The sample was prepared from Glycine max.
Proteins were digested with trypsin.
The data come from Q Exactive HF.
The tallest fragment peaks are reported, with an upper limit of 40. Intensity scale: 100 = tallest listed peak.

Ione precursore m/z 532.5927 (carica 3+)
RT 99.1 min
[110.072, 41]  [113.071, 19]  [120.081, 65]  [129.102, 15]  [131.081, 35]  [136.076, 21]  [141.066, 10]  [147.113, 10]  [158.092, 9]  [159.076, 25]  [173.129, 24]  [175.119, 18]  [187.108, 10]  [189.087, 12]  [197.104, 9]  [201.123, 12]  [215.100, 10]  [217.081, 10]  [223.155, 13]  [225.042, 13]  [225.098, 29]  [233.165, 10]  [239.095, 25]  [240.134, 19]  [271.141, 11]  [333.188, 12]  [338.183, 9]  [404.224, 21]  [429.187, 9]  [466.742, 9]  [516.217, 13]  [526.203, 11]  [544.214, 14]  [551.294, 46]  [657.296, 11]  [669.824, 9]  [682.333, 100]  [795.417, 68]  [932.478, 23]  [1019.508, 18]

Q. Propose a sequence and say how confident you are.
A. GTVDGFSHIMFATGR - 0.99

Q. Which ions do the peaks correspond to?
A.
- 175.12: y1
- 333.19: y3
- 404.22: y4
- 551.29: y5
- 682.33: y6
- 795.42: y7
- 932.48: y8
- 466.74: y8^2
- 1019.51: y9
- 159.08: b2
- 158.09: y1-NH3
- 141.07: b2-H2O
- 240.13: b3-H2O
- 131.08: a2
- 173.13: int TV-CO
- 197.10: int SH-CO
- 201.12: int TV
- 225.10: int SH
- 338.18: int SHI
- 429.19: int GFSH
- 110.07: immonium H
- 120.08: immonium F

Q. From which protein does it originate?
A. Glutathione reductase, chloroplastic (GR, P48640), residues 320 to 334; it is shared, with other genes numbering 2.

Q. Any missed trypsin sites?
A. No missed sites.